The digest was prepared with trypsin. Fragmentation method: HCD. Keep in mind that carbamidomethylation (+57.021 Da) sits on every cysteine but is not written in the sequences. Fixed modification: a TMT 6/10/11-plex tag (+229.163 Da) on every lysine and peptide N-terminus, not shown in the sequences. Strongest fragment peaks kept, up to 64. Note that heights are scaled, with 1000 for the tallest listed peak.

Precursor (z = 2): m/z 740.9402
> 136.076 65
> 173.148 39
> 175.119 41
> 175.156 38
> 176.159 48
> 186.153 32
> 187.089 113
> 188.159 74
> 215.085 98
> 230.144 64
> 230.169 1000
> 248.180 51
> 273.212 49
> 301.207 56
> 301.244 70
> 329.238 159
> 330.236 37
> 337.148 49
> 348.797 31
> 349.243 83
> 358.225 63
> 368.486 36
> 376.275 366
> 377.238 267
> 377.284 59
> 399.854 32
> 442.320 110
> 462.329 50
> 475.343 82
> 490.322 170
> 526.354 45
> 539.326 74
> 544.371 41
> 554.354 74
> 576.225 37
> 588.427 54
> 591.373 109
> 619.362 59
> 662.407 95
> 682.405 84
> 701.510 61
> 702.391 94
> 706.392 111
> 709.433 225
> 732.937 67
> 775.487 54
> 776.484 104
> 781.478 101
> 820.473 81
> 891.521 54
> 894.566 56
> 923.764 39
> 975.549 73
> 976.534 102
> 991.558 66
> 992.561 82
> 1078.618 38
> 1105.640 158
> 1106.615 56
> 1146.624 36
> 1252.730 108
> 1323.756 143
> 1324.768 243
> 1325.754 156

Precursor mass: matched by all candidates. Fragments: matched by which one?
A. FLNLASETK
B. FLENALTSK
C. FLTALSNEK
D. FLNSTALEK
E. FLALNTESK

C - FLTALSNEK.

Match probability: 0.99
Annotated peaks: intact tag = 230.169 | a1 = 349.243 | y1 = 376.275 | b1 = 377.238 | a2 = 462.329 | b2 = 490.322 | b3 = 591.373 | y3 = 619.362 | b4 = 662.407 | y4 = 706.392 | b5 = 775.487 | y7 = 991.558 | y7 isotope = 992.561